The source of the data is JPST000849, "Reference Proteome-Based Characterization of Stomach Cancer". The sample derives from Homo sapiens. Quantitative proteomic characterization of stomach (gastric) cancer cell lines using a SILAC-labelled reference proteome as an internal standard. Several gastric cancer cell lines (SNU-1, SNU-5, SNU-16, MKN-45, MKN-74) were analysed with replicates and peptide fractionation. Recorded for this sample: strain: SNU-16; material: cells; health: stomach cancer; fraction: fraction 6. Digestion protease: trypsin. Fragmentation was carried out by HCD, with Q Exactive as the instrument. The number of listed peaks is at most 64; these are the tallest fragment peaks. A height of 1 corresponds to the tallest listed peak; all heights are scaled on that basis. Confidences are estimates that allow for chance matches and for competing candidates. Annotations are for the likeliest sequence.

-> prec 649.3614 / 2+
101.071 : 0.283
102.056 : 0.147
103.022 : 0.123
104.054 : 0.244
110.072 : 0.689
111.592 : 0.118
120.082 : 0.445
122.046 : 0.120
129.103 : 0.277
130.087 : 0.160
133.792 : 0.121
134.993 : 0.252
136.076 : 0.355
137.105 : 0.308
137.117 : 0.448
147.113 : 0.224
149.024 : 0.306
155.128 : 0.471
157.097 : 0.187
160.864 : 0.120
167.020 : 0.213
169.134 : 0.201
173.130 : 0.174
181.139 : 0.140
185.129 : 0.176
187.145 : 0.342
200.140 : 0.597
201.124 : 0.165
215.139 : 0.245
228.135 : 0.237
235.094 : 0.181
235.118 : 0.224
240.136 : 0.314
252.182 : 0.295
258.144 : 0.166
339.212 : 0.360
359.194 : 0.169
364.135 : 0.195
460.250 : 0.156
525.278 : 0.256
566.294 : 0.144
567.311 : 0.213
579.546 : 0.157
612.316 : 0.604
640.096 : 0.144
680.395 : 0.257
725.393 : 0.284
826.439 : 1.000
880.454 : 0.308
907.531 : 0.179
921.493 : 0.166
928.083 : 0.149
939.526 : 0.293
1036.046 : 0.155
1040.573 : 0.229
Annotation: {"155.128": "y1 +K[+8.0142]", "252.182": "y2 +P", "339.212": "y3 +S", "525.278": "y5 +GE", "612.316": "y6 +S", "725.393": "y7 +I", "826.439": "y8 +T", "939.526": "y9 +L", "1040.573": "y10 +T", "258.144": "b3 +GSL", "359.194": "b4 +T", "137.117": "y1-H2O", "240.136": "b3-H2O", "102.056": "imm. E"}
Assignment: GSLTLTISGESPK[+8.0142] (0.99)
Molecular formula: C49[13C]6H96N12[15N]2O21
Theoretical neutral mass: 1296.7016 Da
Intensity explained: 35%
Bonds covered: 9 of 12
Neutral mass: 1296.708 Da